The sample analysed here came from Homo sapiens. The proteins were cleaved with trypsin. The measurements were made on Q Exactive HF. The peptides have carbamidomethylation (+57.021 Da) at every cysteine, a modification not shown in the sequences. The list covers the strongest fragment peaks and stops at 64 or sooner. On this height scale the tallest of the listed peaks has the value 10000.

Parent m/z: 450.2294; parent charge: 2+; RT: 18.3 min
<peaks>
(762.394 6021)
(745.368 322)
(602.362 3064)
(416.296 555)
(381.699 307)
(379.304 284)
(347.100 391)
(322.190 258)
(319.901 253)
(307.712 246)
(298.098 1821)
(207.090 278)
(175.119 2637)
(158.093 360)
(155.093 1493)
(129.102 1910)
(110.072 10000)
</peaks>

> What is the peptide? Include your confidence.
HCGELKR
Match confidence: confident, 98%

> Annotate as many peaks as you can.
Imm-H = 110.072, y1-NH3 = 158.093, y1 = 175.119, b2 = 298.098, int. CGE = 347.100, y6(2+) = 381.699, y3 = 416.296, y5 = 602.362, y6-NH3 = 745.368, y6 = 762.394

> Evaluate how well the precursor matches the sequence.
Expected m/z 450.2294; deviation -0.1 ppm.

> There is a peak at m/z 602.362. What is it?
Ion: y5. m/z: 602.362. Corresponds to the last 5 residues (GELKR), charge 1+.

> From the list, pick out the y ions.
y1, y3, y5 and y6.

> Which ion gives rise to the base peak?
The ion observed at m/z 110.072 is Imm-H. It represents the immonium ion of histidine.